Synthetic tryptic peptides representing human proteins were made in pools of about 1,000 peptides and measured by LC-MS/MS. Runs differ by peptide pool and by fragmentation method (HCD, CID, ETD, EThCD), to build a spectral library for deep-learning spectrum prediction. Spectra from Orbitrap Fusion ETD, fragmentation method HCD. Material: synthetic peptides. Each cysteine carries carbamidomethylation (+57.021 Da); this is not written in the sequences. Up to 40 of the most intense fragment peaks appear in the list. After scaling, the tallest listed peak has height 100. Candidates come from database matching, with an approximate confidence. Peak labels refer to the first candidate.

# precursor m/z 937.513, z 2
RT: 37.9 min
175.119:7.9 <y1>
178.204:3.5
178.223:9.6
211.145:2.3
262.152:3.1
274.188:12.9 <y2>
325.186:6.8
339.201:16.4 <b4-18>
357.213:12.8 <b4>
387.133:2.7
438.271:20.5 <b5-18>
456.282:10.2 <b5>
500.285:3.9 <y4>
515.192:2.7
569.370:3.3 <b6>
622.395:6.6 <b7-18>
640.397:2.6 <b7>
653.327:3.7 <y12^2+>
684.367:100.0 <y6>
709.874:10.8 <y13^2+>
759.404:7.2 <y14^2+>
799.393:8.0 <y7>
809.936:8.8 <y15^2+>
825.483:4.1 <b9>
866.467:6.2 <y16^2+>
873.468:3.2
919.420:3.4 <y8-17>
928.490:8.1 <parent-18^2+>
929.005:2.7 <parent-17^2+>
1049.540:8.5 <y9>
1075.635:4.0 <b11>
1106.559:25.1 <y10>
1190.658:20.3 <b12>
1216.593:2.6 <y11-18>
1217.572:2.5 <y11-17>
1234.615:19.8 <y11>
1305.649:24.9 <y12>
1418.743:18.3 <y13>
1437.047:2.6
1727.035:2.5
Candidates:
* AALTVLAQGLHDPSPEVR (0.99)
Modified residues: none; Chemical formula: C82H136N24O26; Explained intensity: 91%; Residues the ladder does not order: L10-H11, P13-S14, P15-E16